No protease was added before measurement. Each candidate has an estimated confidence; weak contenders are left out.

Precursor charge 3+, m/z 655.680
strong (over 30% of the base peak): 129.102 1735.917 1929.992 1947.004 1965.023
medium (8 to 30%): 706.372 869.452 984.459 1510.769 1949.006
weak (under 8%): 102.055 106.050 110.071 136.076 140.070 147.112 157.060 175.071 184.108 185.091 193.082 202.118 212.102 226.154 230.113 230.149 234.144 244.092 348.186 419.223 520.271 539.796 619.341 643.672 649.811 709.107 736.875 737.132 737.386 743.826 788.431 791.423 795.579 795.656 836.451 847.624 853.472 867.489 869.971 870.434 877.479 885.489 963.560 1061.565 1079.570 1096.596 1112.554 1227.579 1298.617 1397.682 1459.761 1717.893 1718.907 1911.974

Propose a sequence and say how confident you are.
QTPKIVADKDYSVTANSK - 0.99

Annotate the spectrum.
147.112 = y1, 234.144 = y2, 348.186 = y3, 419.223 = y4, 520.271 = y5, 619.341 = y6, 706.372 = y7, 984.459 = y9, 1112.554 = y10, 1227.579 = y11, 1298.617 = y12, 649.811 = y12(2+), 1397.682 = y13, 1510.769 = y14, 1735.917 = y16, 230.113 = b2, 853.472 = b8, 1096.596 = b10, 129.102 = y1-H2O, 1717.893 = y16-H2O, 212.102 = b2-H2O, 836.451 = b8-NH3, 963.560 = b9-H2O, 1079.570 = b10-NH3, 539.796 = b10-H2O(2+), 202.118 = a2, 1965.023 = precursor, 136.076 = Y immonium, 1718.907 = y16-H2O iso1

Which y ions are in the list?
y1, y2, y3, y4, y5, y6, y7, y9, y10, y11, y12, y13, y14 and y16.

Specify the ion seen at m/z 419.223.
The peak at m/z 419.223 is y4: the last 4 residues (ANSK), charge 1+.